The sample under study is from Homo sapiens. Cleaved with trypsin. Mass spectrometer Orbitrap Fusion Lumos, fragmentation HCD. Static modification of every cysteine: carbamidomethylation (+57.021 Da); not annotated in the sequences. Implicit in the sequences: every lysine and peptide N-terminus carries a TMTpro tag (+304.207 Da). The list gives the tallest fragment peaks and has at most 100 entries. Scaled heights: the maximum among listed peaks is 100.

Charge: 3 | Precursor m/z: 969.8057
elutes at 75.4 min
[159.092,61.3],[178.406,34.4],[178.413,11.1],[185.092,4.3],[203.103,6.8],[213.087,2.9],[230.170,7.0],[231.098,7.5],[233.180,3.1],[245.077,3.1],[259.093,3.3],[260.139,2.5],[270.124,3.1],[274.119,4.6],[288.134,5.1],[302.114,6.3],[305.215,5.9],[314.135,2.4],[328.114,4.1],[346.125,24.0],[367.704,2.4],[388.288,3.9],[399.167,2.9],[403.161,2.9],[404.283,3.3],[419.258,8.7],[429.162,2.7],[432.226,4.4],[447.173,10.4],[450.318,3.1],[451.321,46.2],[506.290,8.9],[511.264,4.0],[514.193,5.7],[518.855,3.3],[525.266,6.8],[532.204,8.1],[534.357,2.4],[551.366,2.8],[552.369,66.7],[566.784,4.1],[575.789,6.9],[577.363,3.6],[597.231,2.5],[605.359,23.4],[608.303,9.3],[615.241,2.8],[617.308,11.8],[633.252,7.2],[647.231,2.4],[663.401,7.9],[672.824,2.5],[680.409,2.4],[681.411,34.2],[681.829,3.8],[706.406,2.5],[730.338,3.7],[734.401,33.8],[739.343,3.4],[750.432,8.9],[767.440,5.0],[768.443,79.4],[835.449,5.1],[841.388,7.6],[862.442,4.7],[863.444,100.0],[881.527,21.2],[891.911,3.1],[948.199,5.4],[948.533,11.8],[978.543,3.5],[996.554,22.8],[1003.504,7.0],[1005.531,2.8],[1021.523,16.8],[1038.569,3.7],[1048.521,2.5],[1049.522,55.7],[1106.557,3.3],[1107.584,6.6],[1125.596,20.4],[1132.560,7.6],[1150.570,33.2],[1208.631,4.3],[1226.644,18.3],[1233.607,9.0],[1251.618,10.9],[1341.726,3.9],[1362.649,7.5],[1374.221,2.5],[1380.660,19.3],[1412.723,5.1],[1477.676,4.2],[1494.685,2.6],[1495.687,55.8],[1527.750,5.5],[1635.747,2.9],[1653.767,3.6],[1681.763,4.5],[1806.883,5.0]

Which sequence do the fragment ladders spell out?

The precursor appears at m/z 969.8057 with charge 3+; its neutral mass is 2906.395 Da.

y-ion ladder, read starting at the C-terminus, from H2O plus a proton (19.018):
y1 451.321: +432.303 = K(+304.21)
y2 552.369: +101.048 = T
y3 681.411: +129.042 = E
y4 768.443: +87.032 = S
y5 881.527: +113.084 = L/I
y6 996.554: +115.027 = D
y7 1125.596: +129.042 = E
y8 1226.644: +101.048 = T
y9 1412.723: +186.079 = W
y10 1527.750: +115.027 = D
Step from the final y ion to the whole peptide (MH+): 1379.65 = unidentified residues

b ions, from the N-terminus, starting at a proton (1.007):
b1 419.258: +418.251 = N with the terminal +304.21
b2 506.290: +87.032 = S
b3 605.359: +99.069 = V
b4 734.401: +129.042 = E
b5 863.444: +129.043 = E
b6 1049.522: +186.078 = W
b7 1150.570: +101.048 = T
b8 1251.618: +101.048 = T
b9 1380.660: +129.042 = E
b10 1495.687: +115.027 = D
b11 1681.763: +186.076 = W

We match the spectrum to NSVEEWTTEDWTEDLSETK, calculated mass 2906.395 Da. Caveat: nothing in these steps tells L from I.

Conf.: almost certain, 99%
Peak labels: 159.092 W immonium, 185.092 int TT-H2O, 203.103 int TT, 213.087 int TE-H2O, 231.098 int TE, 245.077 int ED, 259.093 int EE, 260.139 int WT-CO, 270.124 int WT-H2O, 274.119 int DW-CO, 288.134 int WT, 302.114 int DW, 305.215 cleaved tag, 328.114 int TED-H2O, 346.125 int TED, 403.161 int DWT, 419.258 b1, 447.173 int TTED, 451.321 y1, 506.290 b2, 532.204 int TEDW, 534.357 y2-H2O, 552.369 y2, 577.363 a3, 605.359 b3, 663.401 y3-H2O, 681.411 y3, 706.406 a4, 734.401 b4, 750.432 y4-H2O, 768.443 y4, 835.449 a5, 863.444 b5, 881.527 y5, 978.543 y6-H2O, 996.554 y6, 1021.523 a6, 1049.522 b6, 1107.584 y7-H2O, 1125.596 y7, 1132.560 b7-H2O, 1150.570 b7, 1208.631 y8-H2O, 1226.644 y8, 1233.607 b8-H2O, 1251.618 b8, 1362.649 b9-H2O, 1380.660 b9, 1412.723 y9, 1477.676 b10-H2O, 1495.687 b10, 1527.750 y10, 1653.767 a11, 1681.763 b11